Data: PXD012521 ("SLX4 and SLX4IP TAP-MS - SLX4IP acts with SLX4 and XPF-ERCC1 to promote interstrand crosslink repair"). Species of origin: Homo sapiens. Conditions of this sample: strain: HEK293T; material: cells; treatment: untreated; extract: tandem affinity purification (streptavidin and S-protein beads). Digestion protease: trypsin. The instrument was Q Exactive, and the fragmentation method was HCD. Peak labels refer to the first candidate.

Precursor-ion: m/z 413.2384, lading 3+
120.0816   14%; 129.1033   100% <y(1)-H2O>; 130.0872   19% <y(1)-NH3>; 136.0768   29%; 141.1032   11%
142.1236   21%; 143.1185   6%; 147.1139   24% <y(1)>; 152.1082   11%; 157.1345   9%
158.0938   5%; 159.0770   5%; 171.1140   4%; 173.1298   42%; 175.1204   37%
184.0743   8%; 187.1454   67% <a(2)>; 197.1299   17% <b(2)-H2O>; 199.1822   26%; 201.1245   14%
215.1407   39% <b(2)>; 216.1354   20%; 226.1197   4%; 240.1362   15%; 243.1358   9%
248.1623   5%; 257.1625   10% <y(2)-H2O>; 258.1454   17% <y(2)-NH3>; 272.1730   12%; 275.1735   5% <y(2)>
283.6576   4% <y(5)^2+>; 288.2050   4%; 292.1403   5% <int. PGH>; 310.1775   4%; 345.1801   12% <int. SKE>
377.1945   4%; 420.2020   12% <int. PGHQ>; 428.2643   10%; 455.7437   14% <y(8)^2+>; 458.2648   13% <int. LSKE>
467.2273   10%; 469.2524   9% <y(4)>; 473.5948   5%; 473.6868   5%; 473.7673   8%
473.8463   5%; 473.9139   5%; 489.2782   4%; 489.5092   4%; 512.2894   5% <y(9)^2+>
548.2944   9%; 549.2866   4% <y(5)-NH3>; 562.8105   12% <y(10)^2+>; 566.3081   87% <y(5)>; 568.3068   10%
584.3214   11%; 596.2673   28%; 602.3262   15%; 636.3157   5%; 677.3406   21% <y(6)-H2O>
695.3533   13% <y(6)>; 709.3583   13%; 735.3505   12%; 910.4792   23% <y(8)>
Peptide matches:
#1 LTLSKEPGHQK, 0.99
Elemental formula: C54H92N16O17
Precursor error: +8.7 ppm
Share of listed intensity explained: 53%
Bond coverage: 8 of 10
Protein: Structure-specific endonuclease subunit SLX4 (SLX4, Q8IY92)
Location: 1089-1099
Taxon: Homo sapiens
Observed mass: 1236.693 Da
Peptide ends: one end was not made by the enzyme
Order not fixed by the main ion series: S4-K5, G8-H9